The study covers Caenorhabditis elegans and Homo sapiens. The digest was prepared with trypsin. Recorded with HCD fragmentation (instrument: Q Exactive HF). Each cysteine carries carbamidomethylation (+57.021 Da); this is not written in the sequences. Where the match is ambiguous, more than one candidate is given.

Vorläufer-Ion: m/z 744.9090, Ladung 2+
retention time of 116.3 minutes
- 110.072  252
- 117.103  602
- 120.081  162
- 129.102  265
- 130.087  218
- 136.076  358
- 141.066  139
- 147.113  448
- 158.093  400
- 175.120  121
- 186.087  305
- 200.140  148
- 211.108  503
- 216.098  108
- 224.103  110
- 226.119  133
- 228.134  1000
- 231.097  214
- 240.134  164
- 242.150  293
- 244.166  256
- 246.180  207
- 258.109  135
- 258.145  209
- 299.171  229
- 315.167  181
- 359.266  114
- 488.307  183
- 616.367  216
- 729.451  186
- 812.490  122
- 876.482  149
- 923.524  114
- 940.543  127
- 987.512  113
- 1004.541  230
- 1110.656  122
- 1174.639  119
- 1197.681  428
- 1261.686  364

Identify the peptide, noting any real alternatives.
- VQSGIQM[Oxidation]LQEIVK 99%

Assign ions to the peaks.
  129.102 y1-H2O+
  130.087 y1-NH3+
  147.113 y1+
  200.140 a2+
  211.108 b2-NH3+
  216.098 int QS
  228.134 b2+
  240.134 int SGI-H2O
  242.150 int IQ
  246.180 y2+
  258.109 int QE
  258.145 int SGI
  299.171 int GIQ
  315.167 b3+
  359.266 y3+
  488.307 y4+
  616.367 y5+
  729.451 y6+
  812.490 y7-CH4SO+
  876.482 y7+
  940.543 y8-CH4SO+
  987.512 y8-NH3+
  1004.541 y8+
  1110.656 y10-CH4SO+
  1197.681 y11-CH4SO+
  1261.686 y11+

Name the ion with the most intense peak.
For m/z 228.134, the assignment is b2+: the first 2 residues (VQ), charge 1+.

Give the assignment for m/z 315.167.
The peak at m/z 315.167 comes from b3+, that is, the first 3 residues (VQS), charge 1+.